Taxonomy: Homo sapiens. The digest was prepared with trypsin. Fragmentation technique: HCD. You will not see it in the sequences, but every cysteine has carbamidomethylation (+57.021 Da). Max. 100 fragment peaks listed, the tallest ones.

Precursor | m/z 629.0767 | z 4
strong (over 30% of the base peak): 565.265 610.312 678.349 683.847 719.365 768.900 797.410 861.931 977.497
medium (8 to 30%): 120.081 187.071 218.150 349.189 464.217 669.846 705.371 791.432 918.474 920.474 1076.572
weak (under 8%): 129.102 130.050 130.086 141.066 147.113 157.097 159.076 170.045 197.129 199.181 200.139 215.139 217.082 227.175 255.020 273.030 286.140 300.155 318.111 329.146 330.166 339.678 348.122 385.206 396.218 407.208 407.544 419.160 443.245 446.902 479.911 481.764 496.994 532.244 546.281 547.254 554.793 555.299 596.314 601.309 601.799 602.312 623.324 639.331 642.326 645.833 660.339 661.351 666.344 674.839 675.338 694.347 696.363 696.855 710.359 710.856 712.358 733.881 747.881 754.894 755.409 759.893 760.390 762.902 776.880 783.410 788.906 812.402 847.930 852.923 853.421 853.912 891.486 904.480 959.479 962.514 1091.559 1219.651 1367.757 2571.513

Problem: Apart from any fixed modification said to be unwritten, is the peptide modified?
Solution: The answer is yes: cyclisation to pyroglutamate on the N-terminus.

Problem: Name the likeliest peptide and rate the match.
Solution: [Gln->pyro-Glu]-QSSAKRHLAEQFAVGEIITDMAK
How sure: confident, 99%

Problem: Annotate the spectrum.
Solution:
147.113: y1
218.150: y2
349.189: y3
464.217: y4
565.265: y5
678.349: y6
339.678: y6(2+)
791.432: y7
396.218: y7(2+)
920.474: y8
977.497: y9
1076.572: y10
891.486: b8
962.514: b9
481.764: b9(2+)
1091.559: b10
546.281: b10(2+)
610.312: b11(2+)
407.208: b11(3+)
683.847: b12(2+)
719.365: b13(2+)
479.911: b13(3+)
768.900: b14(2+)
797.410: b15(2+)
861.931: b16(2+)
918.474: b17(2+)
129.102: y1-H2O
130.086: y1-NH3
200.139: y2-H2O
547.254: y5-H2O
660.339: y6-H2O
959.479: y9-H2O
639.331: y12-NH3(2+)
623.324: b6-H2O
760.390: b7-H2O
601.309: b11-H2O(2+)
601.799: b11-NH3(2+)
674.839: b12-H2O(2+)
675.338: b12-NH3(2+)
710.359: b13-H2O(2+)
710.856: b13-NH3(2+)
759.893: b14-H2O(2+)
852.923: b16-H2O(2+)
853.421: b16-NH3(2+)
141.066: internal SA-H2O
157.097: internal VG
159.076: internal SA
187.071: internal GE
197.129: internal IT-H2O
199.181: internal II-CO
215.139: internal IT
217.082: internal TD
227.175: internal II
286.140: internal VGE
300.155: internal GEI
318.111: internal DMA
329.146: internal AEQ
330.166: internal ITD
348.122: internal TDM
419.160: internal TDMA
120.081: immonium F
407.544: b11(3+) M+1

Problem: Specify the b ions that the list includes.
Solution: b8, b9, b10, b11, b12, b13, b14, b15, b16 and b17.

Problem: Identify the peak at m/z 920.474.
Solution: Ion: y8. m/z: 920.474. Corresponds to the last 8 residues (EIITDMAK), charge 1+.